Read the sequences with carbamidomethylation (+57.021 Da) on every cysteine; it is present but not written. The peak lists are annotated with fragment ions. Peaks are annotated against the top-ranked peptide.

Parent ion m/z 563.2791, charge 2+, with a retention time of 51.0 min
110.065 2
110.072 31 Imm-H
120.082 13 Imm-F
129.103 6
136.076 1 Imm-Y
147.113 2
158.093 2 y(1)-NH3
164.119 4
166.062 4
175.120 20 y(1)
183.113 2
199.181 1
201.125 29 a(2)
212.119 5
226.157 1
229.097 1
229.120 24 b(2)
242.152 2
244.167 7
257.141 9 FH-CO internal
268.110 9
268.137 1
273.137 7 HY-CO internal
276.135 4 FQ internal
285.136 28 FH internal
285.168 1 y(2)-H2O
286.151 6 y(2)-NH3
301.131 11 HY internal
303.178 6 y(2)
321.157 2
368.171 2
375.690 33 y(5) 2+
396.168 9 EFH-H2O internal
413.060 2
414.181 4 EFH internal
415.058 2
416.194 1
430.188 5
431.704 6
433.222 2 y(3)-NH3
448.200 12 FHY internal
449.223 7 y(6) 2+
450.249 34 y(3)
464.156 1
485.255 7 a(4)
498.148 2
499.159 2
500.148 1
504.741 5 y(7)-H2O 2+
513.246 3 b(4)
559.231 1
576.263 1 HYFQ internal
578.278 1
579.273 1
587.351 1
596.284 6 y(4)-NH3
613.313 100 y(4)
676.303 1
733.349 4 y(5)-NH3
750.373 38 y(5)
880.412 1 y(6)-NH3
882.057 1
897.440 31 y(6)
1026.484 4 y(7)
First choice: VEFHYFQR (prob. 99%)
Modifications: none; Molecular formula: C54H72N14O13; Calculated monoisotopic mass: 1124.5403 Da; Precursor error: +2.9 ppm; Intensity explained: 86%; Backbone bonds with an ion: 7 of 7; Measured neutral mass: 1124.544 Da; Stretches of unproven order: none

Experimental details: The sample was prepared from Homo sapiens. Note that fragmentation was by HCD.